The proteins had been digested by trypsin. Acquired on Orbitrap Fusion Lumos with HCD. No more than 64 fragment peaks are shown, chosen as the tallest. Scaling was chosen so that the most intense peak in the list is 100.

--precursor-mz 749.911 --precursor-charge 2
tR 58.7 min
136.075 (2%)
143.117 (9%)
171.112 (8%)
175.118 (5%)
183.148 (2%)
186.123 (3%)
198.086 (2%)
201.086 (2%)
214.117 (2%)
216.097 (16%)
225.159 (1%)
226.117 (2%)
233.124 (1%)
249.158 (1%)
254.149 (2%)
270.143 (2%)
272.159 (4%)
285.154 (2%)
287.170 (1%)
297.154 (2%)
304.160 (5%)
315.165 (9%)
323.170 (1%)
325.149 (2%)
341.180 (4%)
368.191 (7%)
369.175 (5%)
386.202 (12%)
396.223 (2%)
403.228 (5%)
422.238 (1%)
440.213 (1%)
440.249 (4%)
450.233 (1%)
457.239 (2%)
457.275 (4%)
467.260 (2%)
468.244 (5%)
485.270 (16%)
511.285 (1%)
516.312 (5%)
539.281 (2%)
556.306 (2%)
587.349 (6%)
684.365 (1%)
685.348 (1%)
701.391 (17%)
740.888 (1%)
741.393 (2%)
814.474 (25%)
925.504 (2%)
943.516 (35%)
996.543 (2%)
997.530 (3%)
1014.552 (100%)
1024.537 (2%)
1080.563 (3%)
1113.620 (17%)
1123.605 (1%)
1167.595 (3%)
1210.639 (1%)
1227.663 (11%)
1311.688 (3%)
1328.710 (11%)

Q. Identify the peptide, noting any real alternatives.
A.
1) AVTNVAELNALVER: near certain

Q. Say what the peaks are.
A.
143.12: a2
171.11: b2
175.12: y1
186.12: internal NV-CO
198.09: internal TN-H2O
201.09: internal AE
214.12: internal NV
216.10: internal TN
254.15: b3-H2O
272.16: b3
285.15: internal NVA
297.15: internal VTN-H2O
304.16: y2
315.17: internal VTN
368.19: b4-H2O
369.18: b4-NH3
386.20: b4
403.23: y3
457.28: a5
467.26: b5-H2O
468.24: b5-NH3
485.27: b5
516.31: y4
539.28: b6-NH3
556.31: b6
587.35: y5
684.37: y6-NH3
685.35: b7
701.39: y6
741.39: precursor-NH3^2+
814.47: y7
925.50: y8-H2O
943.52: y8
996.54: y9-H2O
997.53: y9-NH3
1014.55: y9
1113.62: y10
1210.64: y11-NH3
1227.66: y11
1311.69: y12-NH3
1328.71: y12

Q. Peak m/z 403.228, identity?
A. m/z: 403.228 | Ion: y3 | Description: the last 3 residues (VER), charge 1+

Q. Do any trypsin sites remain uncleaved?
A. The peptide contains none.

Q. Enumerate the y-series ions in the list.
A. y1, y2, y3, y4, y5, y6, y7, y8, y9, y10, y11 and y12.